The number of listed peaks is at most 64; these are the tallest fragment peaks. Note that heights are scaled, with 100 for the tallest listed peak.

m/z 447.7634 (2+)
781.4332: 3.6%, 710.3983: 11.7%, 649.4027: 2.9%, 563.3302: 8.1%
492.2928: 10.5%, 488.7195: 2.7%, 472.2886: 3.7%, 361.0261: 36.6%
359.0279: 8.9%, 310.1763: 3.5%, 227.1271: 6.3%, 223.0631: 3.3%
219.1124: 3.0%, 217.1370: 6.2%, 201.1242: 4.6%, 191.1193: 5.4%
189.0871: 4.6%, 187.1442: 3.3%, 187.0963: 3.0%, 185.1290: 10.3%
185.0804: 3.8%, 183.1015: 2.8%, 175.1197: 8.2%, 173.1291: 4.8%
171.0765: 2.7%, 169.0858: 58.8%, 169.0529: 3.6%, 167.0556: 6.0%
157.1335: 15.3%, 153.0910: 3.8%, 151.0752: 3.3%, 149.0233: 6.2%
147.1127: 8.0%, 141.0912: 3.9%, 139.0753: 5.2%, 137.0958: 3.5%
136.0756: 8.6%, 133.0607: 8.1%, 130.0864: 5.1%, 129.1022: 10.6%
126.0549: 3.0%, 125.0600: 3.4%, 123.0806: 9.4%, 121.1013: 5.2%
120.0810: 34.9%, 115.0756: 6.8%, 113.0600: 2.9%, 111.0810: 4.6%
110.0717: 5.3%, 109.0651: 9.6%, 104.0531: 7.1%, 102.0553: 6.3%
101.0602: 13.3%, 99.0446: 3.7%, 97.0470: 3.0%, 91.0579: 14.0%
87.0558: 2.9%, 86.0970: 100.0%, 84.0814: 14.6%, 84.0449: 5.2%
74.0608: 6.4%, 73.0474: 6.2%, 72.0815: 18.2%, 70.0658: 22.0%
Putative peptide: LAFAGFLR
Confidence: 99%
Mass error: -0.1 ppm; Matched intensity: 33%; Bonds covered: 5 of 7; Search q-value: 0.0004; From protein: Uncharacterized protein (GL50803_0031978, A0A644F9P3)
Peak labels: y1+ at 175.1197; y4+ at 492.2928; y5+ at 563.3302; y6+ at 710.3983; y7+ at 781.4332; b2+ at 185.1290; a2+ at 157.1335; imm. L/I at 86.0970; imm. F at 120.0810

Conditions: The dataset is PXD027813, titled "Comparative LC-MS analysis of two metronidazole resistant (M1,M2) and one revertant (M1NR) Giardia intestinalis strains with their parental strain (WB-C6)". Material from Giardia lamblia ATCC 50803 was analysed. The proteins had been digested by trypsin. The peptide ions were fragmented by HCD; the mass spectrometer was Q Exactive Plus.